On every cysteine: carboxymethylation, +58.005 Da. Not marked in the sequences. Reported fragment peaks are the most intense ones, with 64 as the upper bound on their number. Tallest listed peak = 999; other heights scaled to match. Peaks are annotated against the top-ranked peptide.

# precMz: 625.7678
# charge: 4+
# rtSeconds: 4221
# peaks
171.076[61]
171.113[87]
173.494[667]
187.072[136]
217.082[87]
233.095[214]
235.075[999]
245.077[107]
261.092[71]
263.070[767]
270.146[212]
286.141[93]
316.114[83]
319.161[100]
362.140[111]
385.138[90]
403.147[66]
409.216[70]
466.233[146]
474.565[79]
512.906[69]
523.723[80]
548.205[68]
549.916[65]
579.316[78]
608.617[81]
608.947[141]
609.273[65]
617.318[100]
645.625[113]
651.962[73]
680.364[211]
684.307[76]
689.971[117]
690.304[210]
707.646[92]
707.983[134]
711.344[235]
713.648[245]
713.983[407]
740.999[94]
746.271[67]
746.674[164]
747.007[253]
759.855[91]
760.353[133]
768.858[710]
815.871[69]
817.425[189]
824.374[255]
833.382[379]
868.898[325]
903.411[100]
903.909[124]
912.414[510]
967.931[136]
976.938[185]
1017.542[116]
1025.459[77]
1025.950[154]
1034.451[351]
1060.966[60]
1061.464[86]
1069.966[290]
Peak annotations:
- a2, 235.075
- b2, 263.070
- y13^2, 768.858
- y16^2, 912.414
- y19^3 13C, 713.983
- y14^2, 833.382
- y18^2, 1034.451
- y15^2, 868.898
- y19^2, 1069.966
- y14-H2O^2, 824.374
- y20^3 13C, 747.007
- y19^3, 713.648
- y12^2, 711.344
- internal-CV-CO, 233.095
- y6, 680.364
- y18^3 13C, 690.304
- y7, 817.425
- y17^2, 976.938
- y20^3, 746.674
- y4, 466.233
- y16^3 13C, 608.947
- y17-H2O^2, 967.931
- internal-AD, 187.072
- y13-H2O^2 13C, 760.353
- y16-NH3^2, 903.909
- y18^3, 689.971
- y9, 1017.542
- b3, 362.140
- internal-DE, 245.077
- y3, 319.161
- y16-H2O^2, 903.411
- internal-VAD, 286.141
- y13-H2O^2, 759.855
- internal-VA, 171.113
- internal-ES, 217.082
- y19-NH3^2, 1061.464
- internal-ADE, 316.114
- y16^3, 608.617
- y12^3, 474.565
- y5, 579.316
- internal-CV, 261.092
- y7^2, 409.216
- y13^3, 512.906
- b5, 548.205
- b7-H2O, 746.271
- internal-ADES, 403.147
- y19-H2O^2, 1060.966
Rank 1: TCVADESAEN[+0.9840]CDKSIHTLFGDK
Conf.: favoured
Next best: TCVADESAEN[+0.9840]CDKSLHTLFGDK [outside chance]
Leucine and isoleucine cannot be told apart here.
Observed mass: 2499.042 Da

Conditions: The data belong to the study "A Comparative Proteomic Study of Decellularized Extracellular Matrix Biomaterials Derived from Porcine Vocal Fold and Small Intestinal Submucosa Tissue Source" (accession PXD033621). Sample organism: Sus scrofa. Sample conditions: material: vocal fold; treatment: native (not decellularized). Digestion was done with trypsin. Instrument of acquisition: Orbitrap Fusion.